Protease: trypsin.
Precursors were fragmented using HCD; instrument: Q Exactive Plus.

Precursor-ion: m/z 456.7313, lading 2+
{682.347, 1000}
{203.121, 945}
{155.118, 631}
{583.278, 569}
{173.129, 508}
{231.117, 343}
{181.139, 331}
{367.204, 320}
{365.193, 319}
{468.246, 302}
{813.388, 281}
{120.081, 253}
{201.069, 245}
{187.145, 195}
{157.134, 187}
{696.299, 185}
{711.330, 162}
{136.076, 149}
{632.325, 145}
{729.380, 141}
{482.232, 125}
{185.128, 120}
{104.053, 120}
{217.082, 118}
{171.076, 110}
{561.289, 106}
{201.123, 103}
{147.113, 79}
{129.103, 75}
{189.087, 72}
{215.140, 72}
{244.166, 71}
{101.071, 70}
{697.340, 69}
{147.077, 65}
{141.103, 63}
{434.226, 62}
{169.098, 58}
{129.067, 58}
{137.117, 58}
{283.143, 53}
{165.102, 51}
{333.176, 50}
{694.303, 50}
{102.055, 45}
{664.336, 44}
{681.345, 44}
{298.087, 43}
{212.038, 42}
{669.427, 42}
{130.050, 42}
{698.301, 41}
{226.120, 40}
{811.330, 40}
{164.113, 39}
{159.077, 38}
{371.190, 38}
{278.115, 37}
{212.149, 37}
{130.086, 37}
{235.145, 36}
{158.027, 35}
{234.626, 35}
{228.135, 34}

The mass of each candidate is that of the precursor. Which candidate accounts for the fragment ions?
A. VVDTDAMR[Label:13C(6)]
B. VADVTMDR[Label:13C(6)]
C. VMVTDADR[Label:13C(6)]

C (VMVTDADR[Label:13C(6)]). b and y ions that find a matching peak: 2 for A, 2 for B and 7 for C.

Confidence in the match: 99%
Interpreted peaks: {"104.053": "immonium M", "164.113": "y1-NH3", "173.129": "int VT-CO", "181.139": "y1", "189.087": "int TD-CO", "201.123": "int VT", "203.121": "a2", "217.082": "int TD", "231.117": "b2", "367.204": "y3", "482.232": "y4", "583.278": "y5", "664.336": "y6-H2O", "682.347": "y6", "813.388": "y7"}